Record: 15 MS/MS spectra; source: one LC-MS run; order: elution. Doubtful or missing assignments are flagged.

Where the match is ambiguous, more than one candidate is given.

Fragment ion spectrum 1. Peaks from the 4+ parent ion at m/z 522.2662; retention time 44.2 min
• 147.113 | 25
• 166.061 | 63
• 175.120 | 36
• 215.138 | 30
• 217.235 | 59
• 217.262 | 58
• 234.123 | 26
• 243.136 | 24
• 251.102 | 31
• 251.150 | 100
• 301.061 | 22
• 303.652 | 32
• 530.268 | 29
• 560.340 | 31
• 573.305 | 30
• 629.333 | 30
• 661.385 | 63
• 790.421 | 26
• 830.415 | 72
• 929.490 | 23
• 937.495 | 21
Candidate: IHLEYSKDYFETGKVEK
Confidence: fairly confident, 90%
PTMs: none
Precursor error: -3.0 ppm
From protein: GTP pyrophosphokinase (IGS65_002275, A0AAX1K3H9)
Location: 15-31
Protein's organism: Streptococcus mutans
Peak annotations: 147.113 y1 +K; 560.340 y5; 661.385 y6 +T; 790.421 y7 +E; 937.495 y8 +F; 251.150 b2 +IH

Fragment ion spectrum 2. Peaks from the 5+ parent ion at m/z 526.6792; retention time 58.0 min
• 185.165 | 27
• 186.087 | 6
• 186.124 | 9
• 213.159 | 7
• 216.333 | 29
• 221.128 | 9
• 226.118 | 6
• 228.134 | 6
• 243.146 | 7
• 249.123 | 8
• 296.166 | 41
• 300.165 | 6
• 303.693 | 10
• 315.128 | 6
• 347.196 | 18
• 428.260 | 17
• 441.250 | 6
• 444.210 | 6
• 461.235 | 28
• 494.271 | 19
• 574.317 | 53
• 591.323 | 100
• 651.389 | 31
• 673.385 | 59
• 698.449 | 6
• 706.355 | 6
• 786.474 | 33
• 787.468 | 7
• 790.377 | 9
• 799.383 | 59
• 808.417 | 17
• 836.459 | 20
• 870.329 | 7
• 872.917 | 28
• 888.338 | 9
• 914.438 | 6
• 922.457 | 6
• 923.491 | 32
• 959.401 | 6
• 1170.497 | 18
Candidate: GKNKPTFTPHTDTGDFVIVINAEK
Confidence: fairly confident, 90%
PTMs: none
Precursor error: +1.8 ppm
From protein: Large ribosomal subunit protein uL13 (rplM, A0AAX1K2P0)
Location: 40-63
Protein's organism: Streptococcus mutans
Peak annotations: 347.196 y3 +AEK; 461.235 y4 +N; 574.317 y5 +I; 673.385 y6 +V; 786.474 y7 +I; 186.124 b2 +GK; 300.165 b3 +N; 428.260 b4 +K; 799.383 b15(2+); 872.917 b16(2+) +F; 922.457 b17(2+) +V; 444.210 y4-NH3; 790.377 b15-H2O(2+); 185.165 int VI-CO; 186.087 int NA; 213.159 int VI; 221.128 int TF-CO; 228.134 int IN; 243.146 int KN; 249.123 int TF; 315.128 int NAE

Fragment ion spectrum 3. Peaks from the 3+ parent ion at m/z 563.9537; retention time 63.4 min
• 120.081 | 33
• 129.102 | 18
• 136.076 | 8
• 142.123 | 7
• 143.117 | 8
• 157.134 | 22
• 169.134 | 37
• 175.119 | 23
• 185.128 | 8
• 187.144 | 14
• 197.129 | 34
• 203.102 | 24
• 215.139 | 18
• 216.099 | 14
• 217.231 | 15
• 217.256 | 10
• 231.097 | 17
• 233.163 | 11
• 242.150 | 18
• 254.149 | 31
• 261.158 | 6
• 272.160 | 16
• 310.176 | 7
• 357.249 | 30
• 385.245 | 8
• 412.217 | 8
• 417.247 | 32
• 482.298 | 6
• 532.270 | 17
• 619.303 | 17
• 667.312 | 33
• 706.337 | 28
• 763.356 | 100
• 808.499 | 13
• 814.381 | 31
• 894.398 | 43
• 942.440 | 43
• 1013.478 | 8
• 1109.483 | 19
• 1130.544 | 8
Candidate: LTGIPVSQMGSSDIER
Confidence: confident, 99%
PTMs: none
Precursor error: -0.6 ppm
From protein: ATP-dependent Clp protease ATP-binding subunit (IGS65_003420, A0AAX1K4C1)
Location: 391-406
Protein's organism: Streptococcus mutans
Peak annotations: 175.119 y1 +R; 417.247 y3 +IE; 532.270 y4 +D; 619.303 y5 +S; 706.337 y6 +S; 763.356 y7 +G; 894.398 y8 +M; 1109.483 y10 +SQ; 215.139 b2 +LT; 272.160 b3 +G; 385.245 b4 +I; 482.298 b5 +P; 197.129 b2-H2O; 254.149 b3-H2O; 187.144 a2; 357.249 a4; 216.099 int SQ; 412.217 int PVSQ

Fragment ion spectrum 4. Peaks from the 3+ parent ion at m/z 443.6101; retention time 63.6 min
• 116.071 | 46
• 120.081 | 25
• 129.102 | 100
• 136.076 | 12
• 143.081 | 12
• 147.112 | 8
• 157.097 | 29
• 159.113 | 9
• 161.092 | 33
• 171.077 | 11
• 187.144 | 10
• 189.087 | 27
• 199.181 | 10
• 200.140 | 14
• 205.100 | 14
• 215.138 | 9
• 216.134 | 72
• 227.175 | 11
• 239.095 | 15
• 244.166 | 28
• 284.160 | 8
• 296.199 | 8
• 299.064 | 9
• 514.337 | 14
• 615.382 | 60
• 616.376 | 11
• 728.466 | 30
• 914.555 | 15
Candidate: STLLSVITAAKPK
Confidence: confident, 99%
PTMs: none
Precursor error: +0.7 ppm
From protein: GTPase Obg (obg, Q8DUU2)
Location: 174-186
Protein's organism: Streptococcus mutans
Peak annotations: 147.112 y1 +K; 244.166 y2 +P; 514.337 y5 +AAK; 615.382 y6 +T; 728.466 y7 +I; 914.555 y9 +SV; 189.087 b2 +ST; 129.102 y1-H2O; 171.077 b2-H2O; 284.160 b3-H2O; 161.092 a2

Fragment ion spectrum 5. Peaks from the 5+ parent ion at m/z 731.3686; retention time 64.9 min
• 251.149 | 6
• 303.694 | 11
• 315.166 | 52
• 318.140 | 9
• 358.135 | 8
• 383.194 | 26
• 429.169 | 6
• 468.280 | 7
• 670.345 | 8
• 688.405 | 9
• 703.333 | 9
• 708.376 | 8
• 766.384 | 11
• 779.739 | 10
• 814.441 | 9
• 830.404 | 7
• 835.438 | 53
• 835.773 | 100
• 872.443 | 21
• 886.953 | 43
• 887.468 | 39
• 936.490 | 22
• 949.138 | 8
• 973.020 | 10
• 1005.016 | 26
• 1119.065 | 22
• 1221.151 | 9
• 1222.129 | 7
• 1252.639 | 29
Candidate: SQVFSTAADNQPAVDIHVLQGERPM[Oxidation]AADNKTLGR
Confidence: fairly confident, 90%
PTMs: oxidation on M25
Precursor error: +0.1 ppm
From protein: Chaperone protein DnaK (dnaK, O06942)
Location: 393-426
Protein's organism: Streptococcus mutans
Peak annotations: 688.405 y6; 766.384 y14(2+); 830.404 y15(2+) +Q; 886.953 y16(2+) +L; 936.490 y17(2+) +V; 1005.016 y18(2+) +H; 670.345 y18(3+); 1119.065 y20(2+) +DI; 1252.639 y23(2+) +PAV; 835.438 y23(3+); 315.166 b3 +SQV; 973.020 y18-CH4SO(2+); 703.333 b7-H2O; 251.149 int IH; 358.135 int DNQ; 429.169 int ADNQ; 835.773 y23(3+) isotope

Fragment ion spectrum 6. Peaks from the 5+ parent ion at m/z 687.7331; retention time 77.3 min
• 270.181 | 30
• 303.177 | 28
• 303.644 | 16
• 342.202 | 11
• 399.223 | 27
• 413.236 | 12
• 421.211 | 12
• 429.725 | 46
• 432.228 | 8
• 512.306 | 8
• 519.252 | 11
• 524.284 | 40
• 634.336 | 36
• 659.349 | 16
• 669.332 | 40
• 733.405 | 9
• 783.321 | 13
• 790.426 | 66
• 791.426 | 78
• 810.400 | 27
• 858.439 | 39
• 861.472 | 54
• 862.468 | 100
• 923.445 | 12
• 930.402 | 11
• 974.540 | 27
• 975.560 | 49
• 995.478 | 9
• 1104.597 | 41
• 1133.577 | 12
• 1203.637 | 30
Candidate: VTTDQNHFSGGTSIEQLKQWFGDPNKSEQR
Confidence: tentative, 60%
Peak annotations: 303.177 y2 +QR; 519.252 y4 +SE; 858.439 y7 +PNK; 429.725 y7(2+); 810.400 y13(2+); 421.211 y7-NH3(2+)
Likely interfering peptide: AVVELAGVADITSK [z=2] - 270.181 b3; 399.223 b4; 512.306 b5; 634.336 y6; 733.405 y7; 790.426 y8; 861.472 y9

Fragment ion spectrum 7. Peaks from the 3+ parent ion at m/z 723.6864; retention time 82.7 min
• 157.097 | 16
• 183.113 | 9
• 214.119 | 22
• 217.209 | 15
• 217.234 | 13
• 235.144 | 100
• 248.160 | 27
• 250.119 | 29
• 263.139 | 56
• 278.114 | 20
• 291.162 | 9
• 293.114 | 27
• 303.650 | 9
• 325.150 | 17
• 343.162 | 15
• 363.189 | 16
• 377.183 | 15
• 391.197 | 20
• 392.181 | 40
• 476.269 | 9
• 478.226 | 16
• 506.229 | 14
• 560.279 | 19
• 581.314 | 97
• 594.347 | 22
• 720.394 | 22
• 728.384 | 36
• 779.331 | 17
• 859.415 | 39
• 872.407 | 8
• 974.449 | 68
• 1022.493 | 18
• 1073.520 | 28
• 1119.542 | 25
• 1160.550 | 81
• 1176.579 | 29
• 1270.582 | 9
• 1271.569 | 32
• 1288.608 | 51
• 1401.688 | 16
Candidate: VYEVNYIQSVDMFPHTAR
Confidence: confident, 99%
PTMs: none
Precursor error: +0.6 ppm
From protein: Uncharacterized RNA methyltransferase SMU_1779c (SMU_1779c, Q8DSK3)
Location: 424-441
Protein's organism: Streptococcus mutans
Peak annotations: 581.314 y5; 291.162 y5(2+); 728.384 y6 +F; 859.415 y7 +M; 974.449 y8 +D; 1073.520 y9 +V; 1160.550 y10 +S; 1288.608 y11 +Q; 1401.688 y12 +I; 263.139 b2 +VY; 392.181 b3 +E; 1271.569 y11-NH3; 235.144 a2; 214.119 int VN; 250.119 int NY-CO; 278.114 int NY; 293.114 int YE; 325.150 int EVN-H2O; 343.162 int EVN; 377.183 int VNY; 391.197 int NYI

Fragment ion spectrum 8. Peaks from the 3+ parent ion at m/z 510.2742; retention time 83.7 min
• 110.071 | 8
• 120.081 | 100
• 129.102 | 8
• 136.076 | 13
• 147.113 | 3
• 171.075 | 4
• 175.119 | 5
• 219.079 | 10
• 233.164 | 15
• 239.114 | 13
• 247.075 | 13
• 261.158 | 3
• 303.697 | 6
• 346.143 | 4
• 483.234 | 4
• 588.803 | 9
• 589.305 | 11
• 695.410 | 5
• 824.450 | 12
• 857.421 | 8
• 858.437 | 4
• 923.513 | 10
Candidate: FLDMVVETFKTAK
Confidence: fairly confident, 90%
PTMs: none
Precursor error: +0.0 ppm
From protein: NAD-dependent succinate-semialdehyde dehydrogenase (IGS65_007430, A0AAX1K196)
Location: 280-292
Protein's organism: Streptococcus mutans
Peak annotations: 147.113 y1 +K; 695.410 y6; 824.450 y7 +E; 923.513 y8 +V; 261.158 b2 +FL; 129.102 y1-H2O; 233.164 a2; 219.079 int DM-CO; 247.075 int DM; 346.143 int DMV; 120.081 Imm-F

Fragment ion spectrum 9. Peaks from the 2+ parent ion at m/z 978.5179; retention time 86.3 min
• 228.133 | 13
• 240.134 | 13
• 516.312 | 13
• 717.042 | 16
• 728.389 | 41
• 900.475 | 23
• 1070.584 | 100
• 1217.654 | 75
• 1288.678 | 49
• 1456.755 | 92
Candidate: LNTGNPAAFGLTAPDEVIR
Confidence: fairly confident, 90%
PTMs: none
Precursor error: +5.1 ppm
From protein: alanine transaminase (IGS65_009315, A0AAX1K5F5)
Location: 38-56
Protein's organism: Streptococcus mutans
Peak annotations: 516.312 y4; 728.389 y6 +PD; 900.475 y8 +TA; 1070.584 y10 +GL; 1217.654 y11 +F; 1288.678 y12 +A; 1456.755 y14 +PA; 228.133 b2 +LN; 240.134 int PAA

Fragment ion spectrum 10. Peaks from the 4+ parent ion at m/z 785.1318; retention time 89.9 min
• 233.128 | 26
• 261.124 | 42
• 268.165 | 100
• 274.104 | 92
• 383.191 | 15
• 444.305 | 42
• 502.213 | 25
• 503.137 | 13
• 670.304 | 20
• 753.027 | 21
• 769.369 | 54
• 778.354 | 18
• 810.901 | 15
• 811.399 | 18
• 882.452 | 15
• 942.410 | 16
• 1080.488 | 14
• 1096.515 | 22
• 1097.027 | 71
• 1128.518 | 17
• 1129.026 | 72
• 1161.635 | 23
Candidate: TGDLDPAVIPYLM[Oxidation]DNTEDFKTPEDIRR
Confidence: fairly confident, 90%
PTMs: oxidation on M13
Precursor error: -1.3 ppm
From protein: Acetate kinase (ackA, Q8DS57)
Location: 241-267
Protein's organism: Streptococcus mutans
Peak annotations: 444.305 y3 +IRR; 1161.635 y9; 810.901 y13(2+); 1128.518 y18(2+); 274.104 b3 +TGD; 502.213 b5 +LD; 670.304 b7 +PA; 769.369 b8 +V; 882.452 b9 +I; 233.128 int PY-CO; 261.124 int PY; 268.165 int PAV; 383.191 int DPAV; 811.399 y13(2+) isotope

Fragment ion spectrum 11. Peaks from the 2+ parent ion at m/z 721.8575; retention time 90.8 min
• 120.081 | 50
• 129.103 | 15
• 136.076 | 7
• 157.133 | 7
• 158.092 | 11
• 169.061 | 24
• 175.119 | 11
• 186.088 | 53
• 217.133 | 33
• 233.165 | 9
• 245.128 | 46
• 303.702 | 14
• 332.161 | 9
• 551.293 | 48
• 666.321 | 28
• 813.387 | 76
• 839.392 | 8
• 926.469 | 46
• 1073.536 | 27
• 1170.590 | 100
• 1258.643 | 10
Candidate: NASPFIFDSAAFR
Confidence: confident, 99%
PTMs: none
Precursor error: +1.0 ppm
Peak annotations: 175.119 y1 +R; 551.293 y5; 666.321 y6 +D; 813.387 y7 +F; 926.469 y8 +I; 1073.536 y9 +F; 1170.590 y10 +P; 186.088 b2 +NA; 169.061 b2-NH3; 158.092 a2; 245.128 a3; 332.161 int SPF; 120.081 Imm-F

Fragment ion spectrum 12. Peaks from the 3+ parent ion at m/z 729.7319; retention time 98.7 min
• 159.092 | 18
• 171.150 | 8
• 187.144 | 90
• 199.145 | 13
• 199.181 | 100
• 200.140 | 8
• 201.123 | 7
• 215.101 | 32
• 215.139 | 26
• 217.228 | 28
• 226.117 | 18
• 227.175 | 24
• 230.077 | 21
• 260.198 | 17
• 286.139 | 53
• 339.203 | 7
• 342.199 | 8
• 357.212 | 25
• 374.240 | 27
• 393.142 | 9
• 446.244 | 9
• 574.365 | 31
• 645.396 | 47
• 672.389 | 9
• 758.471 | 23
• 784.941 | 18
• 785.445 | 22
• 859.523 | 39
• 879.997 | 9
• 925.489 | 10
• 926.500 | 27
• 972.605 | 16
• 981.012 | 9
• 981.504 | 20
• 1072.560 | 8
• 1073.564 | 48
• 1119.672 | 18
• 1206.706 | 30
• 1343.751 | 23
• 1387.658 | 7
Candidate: LLDNYPQHSFITLASLNLK
Confidence: confident, 99%
PTMs: none
Precursor error: +0.1 ppm
From protein: Aminoacyltransferase (IGS65_004440, A0AAX1K6G2)
Location: 223-241
Protein's organism: Streptococcus mutans
Peak annotations: 260.198 y2 +LK; 374.240 y3 +N; 574.365 y5 +SL; 645.396 y6 +A; 758.471 y7 +L; 859.523 y8 +T; 972.605 y9 +I; 1119.672 y10 +F; 1206.706 y11 +S; 1343.751 y12 +H; 672.389 y12(2+); 784.941 y14(2+) +PQ; 981.012 y17(2+) +DNY; 227.175 b2 +LL; 342.199 b3 +D; 357.212 y3-NH3; 199.181 a2; 187.144 int IT-CO; 201.123 int SL; 215.139 int IT; 226.117 int PQ; 230.077 int DN; 393.142 int DNY; 785.445 y14(2+) isotope

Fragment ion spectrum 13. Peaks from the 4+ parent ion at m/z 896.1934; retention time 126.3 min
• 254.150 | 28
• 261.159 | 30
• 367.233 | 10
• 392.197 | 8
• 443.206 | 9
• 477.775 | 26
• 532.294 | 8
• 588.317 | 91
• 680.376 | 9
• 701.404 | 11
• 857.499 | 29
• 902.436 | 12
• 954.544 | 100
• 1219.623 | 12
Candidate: IFSPAPAHFGEDPNANTNIVDWSFPGVLPVMNK
Confidence: tentative, 60%
Peak annotations: 392.197 y3 +MNK; 588.317 y5 +PV; 701.404 y6 +L; 857.499 y8 +GV; 954.544 y9 +P; 477.775 y9(2+); 261.159 b2 +IF; 254.150 int PGV; 367.233 int PGVL

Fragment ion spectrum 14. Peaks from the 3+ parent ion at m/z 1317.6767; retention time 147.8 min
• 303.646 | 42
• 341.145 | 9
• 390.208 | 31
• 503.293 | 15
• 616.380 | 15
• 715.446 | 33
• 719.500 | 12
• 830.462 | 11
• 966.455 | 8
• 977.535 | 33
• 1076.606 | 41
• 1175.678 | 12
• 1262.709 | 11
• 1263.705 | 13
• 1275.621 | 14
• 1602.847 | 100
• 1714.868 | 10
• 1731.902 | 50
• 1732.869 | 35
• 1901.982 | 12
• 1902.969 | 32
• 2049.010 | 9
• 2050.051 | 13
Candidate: LFDQTGKEAGEVTLNDAIFGIEPNESVVFDVIISQR
Confidence: fairly confident, 90%
PTMs: none
Precursor error: +3.4 ppm
From protein: Large ribosomal subunit protein uL4 (rplD, A0AAX1K1J5)
Location: 6-41
Protein's organism: Streptococcus mutans
Peak annotations: 390.208 y3 +SQR; 503.293 y4 +I; 616.380 y5 +I; 715.446 y6 +V; 830.462 y7 +D; 977.535 y8 +F; 1076.606 y9 +V; 1175.678 y10 +V; 1262.709 y11 +S; 1602.847 y14 +PNE; 1731.902 y15 +E; 1901.982 y17 +GI; 1275.621 b12; 1902.969 b18; 2050.051 b19 +F; 1714.868 y15-NH3; 341.145 int EPN; 1263.705 y11 isotope

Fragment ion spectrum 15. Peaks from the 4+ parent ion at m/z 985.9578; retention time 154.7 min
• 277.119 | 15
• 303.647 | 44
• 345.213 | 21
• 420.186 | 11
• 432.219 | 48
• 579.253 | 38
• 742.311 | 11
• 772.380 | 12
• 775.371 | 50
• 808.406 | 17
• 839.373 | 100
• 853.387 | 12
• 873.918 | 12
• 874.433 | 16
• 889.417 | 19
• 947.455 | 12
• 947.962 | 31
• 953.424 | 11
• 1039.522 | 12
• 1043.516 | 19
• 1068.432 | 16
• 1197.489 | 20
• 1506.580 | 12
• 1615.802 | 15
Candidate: TKEVNAESALKEVTDMFVTLFENM[Oxidation]EDNPYM[Oxidation]QER
Confidence: fairly confident, 90%
PTMs: oxidation on M24 and oxidation on M30
Precursor error: +4.3 ppm
From protein: Phosphoenolpyruvate-protein phosphotransferase (ptsI, P45595)
Location: 96-128
Protein's organism: Streptococcus mutans
Peak annotations: 432.219 y3 +QER; 579.253 y4 +M[Oxidation]; 742.311 y5 +Y; 839.373 y6 +P; 420.186 y6(2+); 953.424 y7 +N; 1068.432 y8 +D; 1197.489 y9 +E; 772.380 b7; 1043.516 b10 +SAL; 1615.802 b15; 808.406 b15(2+); 873.918 b16(2+) +M; 947.455 b17(2+) +F; 775.371 y6-CH4SO

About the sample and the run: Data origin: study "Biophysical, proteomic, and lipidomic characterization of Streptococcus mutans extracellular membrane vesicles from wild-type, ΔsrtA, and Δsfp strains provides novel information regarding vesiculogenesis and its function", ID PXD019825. The sample material stems from Streptococcus mutans serotype C. Sample details: material: cytoplasmic membrane; medium: Terleckyj defined medium; genotype: sfp deletion. Enzyme used for proteolysis: trypsin. MS instrument: Q Exactive HF.